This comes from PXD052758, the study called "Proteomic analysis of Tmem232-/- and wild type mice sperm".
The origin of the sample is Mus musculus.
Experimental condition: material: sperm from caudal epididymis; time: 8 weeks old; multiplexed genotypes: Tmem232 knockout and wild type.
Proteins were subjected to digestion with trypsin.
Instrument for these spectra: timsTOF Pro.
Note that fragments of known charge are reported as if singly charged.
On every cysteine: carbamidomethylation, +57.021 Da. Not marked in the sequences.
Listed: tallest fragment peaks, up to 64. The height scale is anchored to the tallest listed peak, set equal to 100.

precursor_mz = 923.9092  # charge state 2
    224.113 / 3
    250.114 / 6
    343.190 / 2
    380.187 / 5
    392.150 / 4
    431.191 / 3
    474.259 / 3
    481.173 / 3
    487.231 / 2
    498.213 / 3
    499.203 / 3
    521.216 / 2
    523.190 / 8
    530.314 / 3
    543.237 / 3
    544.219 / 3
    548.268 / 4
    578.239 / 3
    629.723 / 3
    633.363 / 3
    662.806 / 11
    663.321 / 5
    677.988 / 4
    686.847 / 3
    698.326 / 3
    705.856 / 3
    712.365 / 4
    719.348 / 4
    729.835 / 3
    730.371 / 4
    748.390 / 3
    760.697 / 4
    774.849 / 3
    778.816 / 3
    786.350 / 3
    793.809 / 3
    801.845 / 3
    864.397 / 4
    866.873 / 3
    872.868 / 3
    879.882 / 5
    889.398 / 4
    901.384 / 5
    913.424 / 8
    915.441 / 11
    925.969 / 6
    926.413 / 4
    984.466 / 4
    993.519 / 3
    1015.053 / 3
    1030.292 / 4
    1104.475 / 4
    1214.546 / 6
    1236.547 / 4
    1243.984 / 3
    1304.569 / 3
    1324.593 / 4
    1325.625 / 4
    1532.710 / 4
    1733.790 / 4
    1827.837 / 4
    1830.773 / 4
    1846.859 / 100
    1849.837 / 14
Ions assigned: {"719.348": "y6", "913.424": "y8 +GH", "984.466": "y9 +A", "1324.593": "y12 +PWG", "662.806": "y12^2", "866.873": "y15^2 +YNM", "392.150": "b3 +NYN", "523.190": "b4 +M", "250.114": "a2"}
Sequence: NYNMPWGAGHNQCLGK (highly likely, 90%)
Modifications: only the fixed ones
Formula: C79H115N25O23S2
Calculated monoisotopic mass: 1845.8039 Da
Precursor error: -0.0 ppm
Explained intensity: 14%
Bonds covered: 6 of 15
Protein match: Prostacyclin synthase (Ptgis, O35074)
Species: Mus musculus
Precursor neutral mass: 1845.804 Da
Order not shown by the fragments: Y2-N3, P5-G7, G9-H10, N11-K16